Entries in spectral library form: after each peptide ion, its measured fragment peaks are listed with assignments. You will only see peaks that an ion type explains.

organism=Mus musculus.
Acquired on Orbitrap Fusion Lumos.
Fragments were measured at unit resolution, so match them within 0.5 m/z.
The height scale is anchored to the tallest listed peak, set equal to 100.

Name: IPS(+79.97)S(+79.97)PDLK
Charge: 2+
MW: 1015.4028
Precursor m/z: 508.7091
   Product m/z         height     annotation
--------------------------------------------
        129.12             36         y1-H2O
        147.11             44             y1
        183.14             13             a2
        211.15              9             b2
        242.17             10         y2-H2O
        260.20            100             y2
        452.32             62          y7^2+
        454.26              9         y4-H2O
        472.32             39             y4
        473.33              9         y4 13C
        541.29             16       y5-H3PO4
        542.24              6   y5-H3PO4 13C
        659.24             11       b6-H3PO4
        708.40             23       y6-H3PO4
        757.24              6             b6
        805.41             24       y7-H3PO4
Confidence: confident